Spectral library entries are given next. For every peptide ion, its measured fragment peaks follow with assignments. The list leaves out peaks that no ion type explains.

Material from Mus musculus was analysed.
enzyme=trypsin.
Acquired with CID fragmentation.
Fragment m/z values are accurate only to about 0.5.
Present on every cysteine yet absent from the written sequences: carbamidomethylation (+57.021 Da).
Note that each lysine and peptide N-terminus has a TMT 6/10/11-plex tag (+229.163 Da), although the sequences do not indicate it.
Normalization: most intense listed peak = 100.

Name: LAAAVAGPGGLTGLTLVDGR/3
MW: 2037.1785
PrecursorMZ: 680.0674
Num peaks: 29
232.22 10 y2
347.14 26 y3
446.16 48 y4
447.12 11 y4 isotope
497.87 23 b10²⁺
554.42 63 b11²⁺
559.24 31 y5
560.12 7 y5 isotope
595.86 7 b12-H2O²⁺
604.89 100 b12²⁺
624.51 63 b13-H2O²⁺
633.59 9 b13²⁺
655.28 10 b5
656.67 12 y14²⁺
660.26 24 y6
661.20 12 y6 isotope
674.05 64 p-H2O³⁺
690.27 13 b14²⁺
726.26 22 b6
740.67 54 b15²⁺
773.30 12 y7
783.31 16 b7
787.79 68 b16-H2O²⁺
830.21 40 y8
831.29 17 y8 isotope
846.96 98 b17²⁺
904.17 9 b18²⁺
931.27 14 y9
932.39 15 b19²⁺
Probability: 0.99

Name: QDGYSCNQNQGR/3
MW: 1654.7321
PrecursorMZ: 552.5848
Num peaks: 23
232.22 9 y2
358.79 5 y6²⁺
360.10 6 y3
390.74 11 b5²⁺
438.93 12 y7²⁺
461.87 13 b6-H2O²⁺
473.98 25 y4
482.40 27 y8²⁺
530.37 6 b3
546.88 100 p-H2O³⁺
591.87 24 b8²⁺
602.20 4 y5
603.26 2 y5 isotope
648.93 8 b9²⁺
693.24 18 b4
694.19 6 b4 isotope
712.98 23 b10²⁺
716.31 9 y6
717.40 2 y6 isotope
780.21 8 b5
781.23 2 b5 isotope
876.17 2 y7
940.23 4 b6
Probability: 0.99

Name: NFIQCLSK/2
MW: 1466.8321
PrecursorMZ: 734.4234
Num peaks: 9
344.14 2 b1
376.25 2 y1
491.29 3 b2
604.28 5 b3
704.46 100 a4
725.68 9 p-H2O²⁺
1005.41 2 b6
1092.64 2 b7
1124.64 2 y7
Probability: 0.99

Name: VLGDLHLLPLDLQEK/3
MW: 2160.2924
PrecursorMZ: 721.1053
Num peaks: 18
376.09 15 y1
432.95 49 b6²⁺
489.41 94 b7²⁺
505.28 12 y2
536.40 42 y7²⁺
546.03 100 b8²⁺
592.81 12 y8²⁺
614.21 26 b4
633.01 26 y3
650.83 7 b10²⁺
708.39 25 b11²⁺
727.32 10 b5
746.27 13 y4
764.99 21 b12²⁺
774.81 36 y11²⁺
1071.41 60 y7
1072.51 44 y7 isotope
1090.40 13 b8
Probability: 0.99

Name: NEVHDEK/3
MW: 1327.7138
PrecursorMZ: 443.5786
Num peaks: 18
344.18 2 b1
355.34 40 b4²⁺
376.32 20 y1
377.45 3 y1 isotope
379.32 50 y4²⁺
412.83 41 b5²⁺
428.85 100 y5²⁺
437.68 36 p-H2O³⁺
473.18 74 b2
474.23 8 b2 isotope
477.19 11 b6²⁺
505.27 29 y2
506.29 4 y2 isotope
544.27 3 a3
572.25 58 b3
573.34 7 b3 isotope
620.27 65 y3
621.33 8 y3 isotope
Probability: 0.99

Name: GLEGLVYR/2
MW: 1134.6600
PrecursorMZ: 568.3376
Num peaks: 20
175.12 10 y1
287.21 8 b1
372.27 9 a2
400.40 11 b2
529.33 66 b3
550.44 18 y4
551.31 8 y4 isotope
559.42 55 p-H2O²⁺
586.23 16 b4
607.28 75 y5
608.46 8 y5 isotope
699.28 56 b5
736.23 23 y6
770.44 8 a6
798.39 100 b6
799.43 12 b6 isotope
849.30 7 y7
933.44 7 a7
961.39 46 b7
962.56 7 b7 isotope
Probability: 0.99